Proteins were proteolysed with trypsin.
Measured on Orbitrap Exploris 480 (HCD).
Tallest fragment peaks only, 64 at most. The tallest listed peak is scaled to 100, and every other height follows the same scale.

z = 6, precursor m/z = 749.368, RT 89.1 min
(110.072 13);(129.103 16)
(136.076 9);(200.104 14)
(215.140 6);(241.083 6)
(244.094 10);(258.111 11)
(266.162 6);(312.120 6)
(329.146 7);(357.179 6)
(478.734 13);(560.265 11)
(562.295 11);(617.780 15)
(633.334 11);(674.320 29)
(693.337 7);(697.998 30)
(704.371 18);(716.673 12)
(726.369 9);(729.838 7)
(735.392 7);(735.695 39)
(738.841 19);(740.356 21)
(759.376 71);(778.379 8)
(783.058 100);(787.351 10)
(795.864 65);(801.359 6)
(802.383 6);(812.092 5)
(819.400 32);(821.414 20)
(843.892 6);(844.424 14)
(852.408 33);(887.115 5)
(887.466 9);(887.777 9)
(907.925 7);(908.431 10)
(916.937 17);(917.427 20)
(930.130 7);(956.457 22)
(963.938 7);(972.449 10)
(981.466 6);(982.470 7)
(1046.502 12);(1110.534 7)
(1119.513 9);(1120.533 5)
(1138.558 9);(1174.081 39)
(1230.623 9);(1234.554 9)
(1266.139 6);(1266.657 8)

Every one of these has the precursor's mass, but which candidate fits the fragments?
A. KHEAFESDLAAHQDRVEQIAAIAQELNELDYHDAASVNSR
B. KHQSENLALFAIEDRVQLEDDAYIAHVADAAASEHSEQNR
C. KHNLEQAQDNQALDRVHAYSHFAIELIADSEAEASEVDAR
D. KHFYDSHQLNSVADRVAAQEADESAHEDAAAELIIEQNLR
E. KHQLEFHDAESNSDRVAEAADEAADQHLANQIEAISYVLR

Result: A, KHEAFESDLAAHQDRVEQIAAIAQELNELDYHDAASVNSR.

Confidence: 0.99
Explained peaks: 110.072 -> immonium H, 136.076 -> immonium Y, 200.104 -> internal AQ, 244.094 -> internal QD, 258.111 -> internal EQ, 266.162 -> b_2, 329.146 -> internal AQE, 357.179 -> internal VEQ, 478.734 -> y_9(2+), 560.265 -> y_10(2+), 562.295 -> y_5, 617.780 -> y_11(2+), 633.334 -> y_6, 674.320 -> y_12(2+), 697.998 -> b_18(3+), 704.371 -> y_7, 729.838 -> y_13-H2O(2+), 735.695 -> b_19(3+), 738.841 -> y_13(2+), 759.376 -> b_20(3+), 783.058 -> b_21(3+), 787.351 -> y_14-NH3(2+), 795.864 -> y_14(2+), 819.400 -> y_8, 843.892 -> y_15-NH3(2+), 844.424 -> b_23(3+), 852.408 -> y_15(2+), 887.115 -> b_24(3+), 907.925 -> y_16-H2O(2+), 908.431 -> y_16-H2O(2+) 13C, 916.937 -> y_16(2+), 930.130 -> b_25(3+), 956.457 -> y_9, 972.449 -> y_17-NH3(2+), 982.470 -> b_17(2+), 1046.502 -> b_18(2+), 1110.534 -> b_10-H2O, 1119.513 -> y_10, 1138.558 -> b_20(2+), 1174.081 -> b_21(2+), 1230.623 -> b_22(2+), 1234.554 -> y_11, 1266.139 -> b_23(2+)